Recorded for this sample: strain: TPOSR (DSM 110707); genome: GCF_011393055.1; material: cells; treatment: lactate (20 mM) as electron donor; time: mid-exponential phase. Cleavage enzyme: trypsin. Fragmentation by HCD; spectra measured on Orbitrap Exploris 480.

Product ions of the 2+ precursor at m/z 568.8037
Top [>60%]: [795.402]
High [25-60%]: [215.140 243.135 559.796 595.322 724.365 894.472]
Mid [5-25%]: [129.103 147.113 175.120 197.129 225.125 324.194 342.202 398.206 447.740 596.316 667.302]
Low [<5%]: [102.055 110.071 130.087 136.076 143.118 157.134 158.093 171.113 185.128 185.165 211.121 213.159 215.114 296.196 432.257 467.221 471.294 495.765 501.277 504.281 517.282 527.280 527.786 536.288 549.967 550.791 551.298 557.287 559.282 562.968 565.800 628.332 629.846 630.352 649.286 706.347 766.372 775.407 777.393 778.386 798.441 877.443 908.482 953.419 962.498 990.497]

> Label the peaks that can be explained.
147.113 is y1+ +K, 432.257 is y3+ +RE, 595.322 is y4+ +Y, 724.365 is y5+ +E, 795.402 is y6+ +A, 398.206 is y6++, 894.472 is y7+ +V, 447.740 is y7++, 504.281 is y8++ +L, 243.135 is b2+ +EL, 342.202 is b3+ +V, 990.497 is b8+, 129.103 is y1-H2O+, 130.087 is y1-NH3+, 777.393 is y6-H2O+, 877.443 is y7-NH3+, 495.765 is y8-NH3++, 225.125 is b2-H2O+, 324.194 is b3-H2O+, 102.055 is a1+, 215.140 is a2+, 962.498 is a8+, 559.796 is precursor-H2O++, 143.118 is VA-CO internal, 171.113 is VA internal, 185.165 is LV-CO internal, 213.159 is LV internal, 136.076 is Y immonium

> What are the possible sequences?
1. ELVAEYREK - 99%